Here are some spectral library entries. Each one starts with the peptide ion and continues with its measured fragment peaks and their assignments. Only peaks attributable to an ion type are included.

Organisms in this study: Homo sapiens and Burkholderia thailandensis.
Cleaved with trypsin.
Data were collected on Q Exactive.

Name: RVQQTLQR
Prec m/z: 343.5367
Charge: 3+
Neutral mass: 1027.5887
peak;Mass;I;Annotation
1;101.071;466;Q immonium
2;112.087;166;R-NH3 immonium
3;157.109;113;y1-H2O
4;158.092;92;y1-NH3
5;175.119;511;y1
6;192.622;110;b3²⁺
7;228.182;311;a2
8;256.177;764;b2
9;286.151;355;y2-NH3
10;303.178;999;y2
11;356.240;132;a3
12;384.235;691;b3
13;416.262;851;y3
14;484.300;107;a4
15;512.294;255;b4
16;517.311;378;y4
17;628.345;138;y5-NH3
Match confidence: 0.99

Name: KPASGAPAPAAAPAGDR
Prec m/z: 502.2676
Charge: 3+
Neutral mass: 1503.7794
peak;Mass;I;Annotation
1;141.102;219;int(PA-CO)
2;169.097;341;int(PA)
3;175.119;356;y1
4;240.134;171;int(APA)
5;258.132;312;y5²⁺
6;389.216;207;b9²⁺
7;413.214;145;y9²⁺
8;418.206;107;y4
9;424.735;137;b10²⁺
10;460.253;122;b11²⁺
11;498.234;73;y5-NH3
12;512.283;264;b6
13;515.257;999;y5
14;586.293;193;y6
15;657.331;379;y7
16;680.373;587;b8
17;728.369;200;y8
18;825.423;149;y9
19;848.467;131;b10
Match confidence: 0.99

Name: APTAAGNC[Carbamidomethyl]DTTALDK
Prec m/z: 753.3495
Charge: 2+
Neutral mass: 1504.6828
peak;Mass;I;Annotation
1;129.102;98;y1-H2O
2;130.086;103;y1-NH3
3;141.102;500;a2
4;147.113;235;y1
5;169.097;467;b2
6;171.113;114;int(PT-CO)
7;173.093;149;int(TA)
8;181.097;127;int(PT-H2O)
9;199.108;184;int(PT)
10;244.129;109;y2-H2O
11;252.135;398;b3-H2O
12;262.140;413;y2
13;270.145;576;b3
14;313.187;221;a4
15;323.172;231;b4-H2O
16;341.182;473;b4
17;375.223;182;y3
18;384.224;217;a5
19;394.208;179;b5-H2O
20;412.220;242;b5
21;446.262;176;y4
22;547.306;129;y5
23;583.269;129;y11²⁺
24;648.358;183;y6
25;660.297;122;y13-H2O²⁺
26;717.830;415;y14²⁺
27;718.331;424;y14²⁺+i
28;744.843;189;parent-NH3²⁺
29;763.390;125;y7
30;923.418;259;y8
31;1037.465;195;y9
32;1094.480;999;y10
33;1165.519;681;y11
34;1236.555;365;y12
35;1337.600;323;y13
Match confidence: 0.99

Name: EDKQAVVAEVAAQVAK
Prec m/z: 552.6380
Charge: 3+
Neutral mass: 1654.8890
peak;Mass;I;Annotation
1;101.071;105;Q immonium
2;102.055;215;a1
3;129.102;160;y1-H2O
4;143.118;151;int(AV-CO)
5;147.113;146;y1
6;171.113;200;int(AV)
7;173.092;122;int(AE-CO)
8;200.103;127;int(QA)
9;201.087;337;int(AE)
10;218.150;174;y2
11;271.140;209;int(AAQ)
12;282.144;77;int(VAE-H2O)
13;299.171;142;int(QAV)
14;300.154;143;int(VAE)
15;317.218;196;y3
16;336.170;75;b6²⁺
17;370.209;196;int(VAAQ)
18;427.266;83;y4-H2O
19;428.252;69;y4-NH3
20;445.277;146;y4
21;483.219;92;b4-H2O
22;485.747;73;b9²⁺
23;516.314;490;y5
24;554.256;167;b5-H2O
25;572.267;159;b5
26;587.351;999;y6
27;653.325;332;b6-H2O
28;671.336;367;b6
29;686.420;594;y7
30;752.393;160;b7-H2O
31;770.404;138;b7
32;815.463;345;y8
33;823.431;69;b8-H2O
34;841.443;97;b8
35;886.501;357;y9
36;970.484;191;b9
37;985.569;79;y10
Match confidence: 0.99